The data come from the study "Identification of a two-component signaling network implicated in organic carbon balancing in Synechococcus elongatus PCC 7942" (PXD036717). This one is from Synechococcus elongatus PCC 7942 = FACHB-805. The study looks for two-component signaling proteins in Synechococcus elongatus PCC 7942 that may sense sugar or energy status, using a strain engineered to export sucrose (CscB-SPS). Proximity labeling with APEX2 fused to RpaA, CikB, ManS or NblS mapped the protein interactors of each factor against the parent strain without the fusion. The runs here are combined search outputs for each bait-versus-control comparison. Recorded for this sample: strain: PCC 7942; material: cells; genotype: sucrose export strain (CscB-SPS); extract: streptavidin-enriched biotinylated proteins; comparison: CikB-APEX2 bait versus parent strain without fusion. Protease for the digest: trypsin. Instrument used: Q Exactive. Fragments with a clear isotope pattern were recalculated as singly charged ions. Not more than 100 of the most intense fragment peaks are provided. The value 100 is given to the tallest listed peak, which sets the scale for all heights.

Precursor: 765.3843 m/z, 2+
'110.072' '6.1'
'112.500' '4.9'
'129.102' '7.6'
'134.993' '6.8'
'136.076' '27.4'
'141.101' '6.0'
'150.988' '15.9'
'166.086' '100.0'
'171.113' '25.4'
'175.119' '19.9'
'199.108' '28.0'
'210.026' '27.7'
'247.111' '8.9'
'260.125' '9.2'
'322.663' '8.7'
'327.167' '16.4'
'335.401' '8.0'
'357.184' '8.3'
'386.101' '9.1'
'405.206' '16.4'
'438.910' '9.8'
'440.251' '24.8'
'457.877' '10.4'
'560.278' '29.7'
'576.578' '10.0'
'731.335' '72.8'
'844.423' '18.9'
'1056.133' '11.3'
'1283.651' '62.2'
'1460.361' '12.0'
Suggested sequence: VM[+15.9949]PTQLIPNDTER (prob. 0.90)
Molecular formula: C64H108N18O23S
Precursor mass error: -1.0 ppm
Bonds covered: 5 of 12
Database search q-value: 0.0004
Observed mass: 1528.754 Da
Residues whose order the peaks leave open: V1-M2, P3-L6, P8-D10, T11-E12
Ion assignments:
175.12,y1
247.11,b2
327.17,internal PTQ
405.21,y3
440.25,internal PTQL
731.34,y6
844.42,y7
1283.65,y11